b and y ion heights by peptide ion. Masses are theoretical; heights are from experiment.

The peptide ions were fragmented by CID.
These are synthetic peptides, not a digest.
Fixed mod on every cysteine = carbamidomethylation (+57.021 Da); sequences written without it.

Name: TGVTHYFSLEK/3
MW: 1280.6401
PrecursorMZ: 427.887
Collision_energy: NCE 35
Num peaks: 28
147.1128 2 y1
159.0764 13 b2
195.1234 1 y3^2
248.6293 4 b5^2
258.1448 5 b3
276.1554 1 y2
312.1736 1 y5^2
330.1610 2 b6^2
359.1925 1 b4
389.2395 7 y3
393.7053 9 y6^2
403.6952 2 b7^2
462.2347 12 y7^2
476.2715 9 y4
496.2514 4 b5
503.7533 2 b9^2
512.7585 80 y8^2
562.2928 97 y9^2
568.2745 1 b10^2
590.8035 100 y10^2
623.3399 7 y5
659.3148 1 b6
786.4033 8 y6
806.3832 1 b7
893.4152 1 b8
923.4622 1 y7
1006.4993 1 b9
1024.5098 1 y8

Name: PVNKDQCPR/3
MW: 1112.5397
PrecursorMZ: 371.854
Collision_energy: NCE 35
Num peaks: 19
136.5895 1 y2^2
175.1190 9 y1
197.1284 9 b2
272.1717 19 y2
277.6503 9 b5^2
280.6341 3 y4^2
311.1714 4 b3
338.1476 7 y5^2
341.6796 8 b6^2
402.1951 10 y6^2
432.2024 14 y3
459.2165 100 y7^2
470.2213 13 b8^2
508.7507 39 y8^2
554.2933 1 b5
560.2609 8 y4
675.2879 9 y5
682.3519 1 b6
803.3829 1 y6

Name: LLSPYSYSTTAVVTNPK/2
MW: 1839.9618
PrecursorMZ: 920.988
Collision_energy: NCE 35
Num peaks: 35
314.2074 2 b3
358.2085 7 y3
411.2602 1 b4
415.2425 1 y8^2
459.2562 8 y4
509.2824 1 y10^2
558.3246 15 y5
574.3235 1 b5
590.8140 1 y11^2
634.3301 1 y12^2
657.3930 12 y6
661.3555 3 b6
715.8618 1 y13^2
728.4301 12 y7
764.3881 100 y14^2
807.9041 66 y15^2
824.4189 6 b7
829.4778 12 y8
864.4462 1 y16^2
930.5255 11 y9
1012.4986 2 b9
1017.5575 36 y10
1113.5463 2 b10
1180.6208 20 y11
1184.5834 2 b11
1267.6528 22 y12
1283.6519 4 b12
1382.7202 3 b13
1430.7162 4 y13
1483.7679 3 b14
1527.7689 10 y14
1597.8108 2 b15
1614.8010 5 y15
1694.8635 1 b16
1727.8850 1 y16

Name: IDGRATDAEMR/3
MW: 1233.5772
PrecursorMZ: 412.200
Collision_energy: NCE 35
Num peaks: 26
175.1190 1 y1
218.1047 1 y3^2
229.1183 9 b2
253.6232 1 y4^2
257.1426 1 b5^2
286.1397 1 b3
306.1594 7 y2
307.6665 2 b6^2
311.1367 2 y5^2
361.6605 1 y6^2
365.1799 5 b7^2
397.1791 17 y7^2
435.2020 5 y3
442.2408 1 b4
465.2198 3 b9^2
475.2296 1 y8^2
503.7404 49 y9^2
506.2391 5 y4
513.2780 1 b5
530.7401 3 b10^2
561.2538 100 y10^2
614.3256 1 b6
621.2661 3 y5
722.3138 1 y6
729.3526 1 b7
800.3897 1 b8

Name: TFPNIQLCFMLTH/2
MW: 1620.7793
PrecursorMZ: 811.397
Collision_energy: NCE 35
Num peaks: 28
249.1234 1 b2
257.1244 1 y2
346.1761 1 b3
370.2085 1 y3
404.6777 1 y6^2
460.2191 1 b4
461.2197 1 y7^2
501.2490 2 y4
525.2490 1 y8^2
573.3031 2 b5
638.8125 1 y10^2
648.3174 3 y5
687.3389 100 y11^2
701.3617 3 b6
760.8730 2 y12^2
808.3480 1 y6
814.4457 1 b7
921.4321 4 y7
974.4764 1 b8
1049.4907 5 y8
1121.5448 1 b9
1162.5747 2 y9
1252.5853 1 b10
1276.6177 1 y10
1365.6694 1 b11
1373.6704 5 y11
1466.7170 1 b12
1520.7389 1 y12

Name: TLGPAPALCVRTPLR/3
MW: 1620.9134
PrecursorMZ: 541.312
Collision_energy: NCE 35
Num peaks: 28
175.1190 2 y1
215.1390 46 b2
272.1605 13 b3
288.2030 1 y2
321.7059 1 y5^2
369.2133 1 b4
371.2401 2 y6^2
385.2558 3 y3
440.2504 9 b5
451.2555 52 y7^2
486.3035 7 y4
507.7975 9 y8^2
537.3031 1 b6
568.8159 40 b11^2
591.8424 74 y10^2
608.3402 2 b7
619.3397 1 b12^2
627.3610 17 y11^2
642.4045 1 y5
675.8874 100 y12^2
721.4243 1 b8
724.4081 3 b14^2
741.4730 1 y6
760.9401 7 y14^2
881.4550 1 b9
901.5037 1 y7
980.5234 1 b10
1136.6245 1 b11

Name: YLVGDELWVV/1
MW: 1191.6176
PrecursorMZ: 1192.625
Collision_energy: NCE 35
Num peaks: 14
376.2231 1 b3
403.2340 1 y3
433.2445 1 b4
516.3181 1 y4
548.2715 4 b5
645.3607 1 y5
677.3141 5 b6
760.3876 1 y6
790.3981 13 b7
817.4091 1 y7
916.4775 5 y8
976.4775 65 b8
1029.5615 1 y9
1075.5459 100 b9

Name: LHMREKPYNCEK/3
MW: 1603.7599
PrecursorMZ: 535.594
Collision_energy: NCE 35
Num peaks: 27
191.5990 1 b3^2
251.1503 32 b2
269.6496 4 b4^2
275.6181 2 y4^2
276.1554 3 y2
334.1709 3 b5^2
357.1498 3 y5^2
382.1907 5 b3
398.2184 44 b6^2
405.6762 62 y6^2
436.1860 6 y3
446.7447 7 b7^2
469.7237 11 y7^2
528.2764 10 b8^2
550.2290 11 y4
585.2979 6 b9^2
612.2955 11 y9^2
667.3344 11 b5
677.8157 100 y10^2
713.2923 14 y5
729.8345 32 b11^2
746.3452 17 y11^2
795.4294 29 b6
810.3451 51 y6
938.4400 2 y7
1055.5455 1 b8
1223.5837 1 y9